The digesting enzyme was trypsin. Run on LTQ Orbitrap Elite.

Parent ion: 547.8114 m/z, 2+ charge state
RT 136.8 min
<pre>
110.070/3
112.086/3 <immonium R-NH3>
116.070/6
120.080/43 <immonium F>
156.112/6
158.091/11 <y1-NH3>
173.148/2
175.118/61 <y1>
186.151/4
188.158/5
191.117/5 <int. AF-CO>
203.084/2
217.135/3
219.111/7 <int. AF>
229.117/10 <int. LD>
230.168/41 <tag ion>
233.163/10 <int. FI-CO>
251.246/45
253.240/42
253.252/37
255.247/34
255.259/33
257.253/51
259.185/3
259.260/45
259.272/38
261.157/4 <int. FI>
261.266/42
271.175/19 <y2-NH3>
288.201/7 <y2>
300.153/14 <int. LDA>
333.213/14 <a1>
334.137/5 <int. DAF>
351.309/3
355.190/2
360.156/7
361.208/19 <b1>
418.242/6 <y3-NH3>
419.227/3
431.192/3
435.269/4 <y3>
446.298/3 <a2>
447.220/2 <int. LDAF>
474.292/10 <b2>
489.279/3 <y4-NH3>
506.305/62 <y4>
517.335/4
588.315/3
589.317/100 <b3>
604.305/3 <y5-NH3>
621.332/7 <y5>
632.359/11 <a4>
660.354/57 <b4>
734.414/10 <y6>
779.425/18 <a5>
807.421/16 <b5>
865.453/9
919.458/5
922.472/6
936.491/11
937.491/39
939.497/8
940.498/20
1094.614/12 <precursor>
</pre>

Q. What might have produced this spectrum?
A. [+229.1629]-MLDAFIR
Confidence in the match: 99%

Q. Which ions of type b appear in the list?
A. b1, b2, b3, b4 and b5.

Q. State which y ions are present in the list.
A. y1, y2, y3, y4, y5 and y6.